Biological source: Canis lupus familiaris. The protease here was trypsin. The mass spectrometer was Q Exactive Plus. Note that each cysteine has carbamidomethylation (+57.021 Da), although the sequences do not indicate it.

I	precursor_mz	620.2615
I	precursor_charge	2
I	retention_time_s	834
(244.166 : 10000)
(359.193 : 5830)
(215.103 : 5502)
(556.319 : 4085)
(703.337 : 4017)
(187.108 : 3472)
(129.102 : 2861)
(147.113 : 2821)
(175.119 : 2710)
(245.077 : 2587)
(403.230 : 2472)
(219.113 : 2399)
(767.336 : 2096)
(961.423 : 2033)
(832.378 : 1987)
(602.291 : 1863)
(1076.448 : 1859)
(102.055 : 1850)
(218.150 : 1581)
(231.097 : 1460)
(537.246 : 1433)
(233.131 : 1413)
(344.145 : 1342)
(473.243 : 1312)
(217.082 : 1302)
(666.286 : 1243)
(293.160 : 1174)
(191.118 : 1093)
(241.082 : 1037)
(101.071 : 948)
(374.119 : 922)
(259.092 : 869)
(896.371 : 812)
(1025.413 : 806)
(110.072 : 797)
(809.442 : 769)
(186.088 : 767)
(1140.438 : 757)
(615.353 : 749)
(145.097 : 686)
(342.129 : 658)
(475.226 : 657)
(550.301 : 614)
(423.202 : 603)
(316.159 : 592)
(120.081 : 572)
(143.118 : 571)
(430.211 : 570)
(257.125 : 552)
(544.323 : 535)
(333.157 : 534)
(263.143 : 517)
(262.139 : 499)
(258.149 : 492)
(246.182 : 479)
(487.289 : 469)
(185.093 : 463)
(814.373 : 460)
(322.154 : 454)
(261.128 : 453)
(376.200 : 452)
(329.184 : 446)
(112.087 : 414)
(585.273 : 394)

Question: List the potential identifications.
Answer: VDEETENTM[+15.9949]R, probability 99%

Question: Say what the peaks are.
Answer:
102.06  imm. E
112.09  imm. R-17
175.12  y1
187.11  a2
215.10  b2
322.15  y2
344.15  b3
374.12  internal DEE
423.20  y3
473.24  y4-64
537.25  y4
602.29  y5-64
666.29  y5
703.34  y6-64
767.34  y6
832.38  y7-64
896.37  y7
961.42  y8-64
1025.41  y8
1076.45  y9-64
1140.44  y9

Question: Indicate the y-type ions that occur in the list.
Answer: y1, y2, y3, y4, y5, y6, y7, y8 and y9.

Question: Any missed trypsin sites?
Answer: No missed sites.